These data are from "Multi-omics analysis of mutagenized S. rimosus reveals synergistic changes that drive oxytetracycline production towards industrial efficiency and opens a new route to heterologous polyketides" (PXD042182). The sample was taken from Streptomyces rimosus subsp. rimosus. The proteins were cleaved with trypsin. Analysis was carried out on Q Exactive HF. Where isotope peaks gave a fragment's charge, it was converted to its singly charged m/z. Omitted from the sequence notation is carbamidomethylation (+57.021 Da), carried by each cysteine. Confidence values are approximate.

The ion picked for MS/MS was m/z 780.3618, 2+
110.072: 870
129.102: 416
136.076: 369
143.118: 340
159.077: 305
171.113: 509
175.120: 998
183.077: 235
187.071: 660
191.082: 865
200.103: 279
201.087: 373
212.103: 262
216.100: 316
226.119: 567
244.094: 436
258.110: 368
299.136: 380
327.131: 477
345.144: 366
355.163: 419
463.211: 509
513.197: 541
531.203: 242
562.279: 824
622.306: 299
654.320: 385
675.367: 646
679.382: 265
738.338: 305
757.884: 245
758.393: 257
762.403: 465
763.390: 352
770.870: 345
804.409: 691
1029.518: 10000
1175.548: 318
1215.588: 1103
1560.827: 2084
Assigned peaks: 159.077 -> a2 | 175.120 -> y1 | 187.071 -> b2 | 216.100 -> a3 | 226.119 -> PQ internal | 244.094 -> b3 | 258.110 -> QE internal | 327.131 -> b4-H2O | 345.144 -> b4 | 355.163 -> EPQ internal | 463.211 -> y4 | 513.197 -> b6-H2O | 531.203 -> b6 | 562.279 -> y5 | 675.367 -> y6 | 804.409 -> y7 | 1029.518 -> y9 | 1215.588 -> y11
Candidates: {"AN[Deamidated]GTGEPQEIVCGAR": "almost certain, 98%"}
PTMs: deamidation on N2
Molecular formula: C62H102N20O25S
Theoretical neutral mass: 1558.7046 Da
Precursor error: +2.9 ppm
Backbone bonds with an ion: 9 of 14
Protein's organism: Streptomyces rimosus
Precursor neutral mass: 1558.709 Da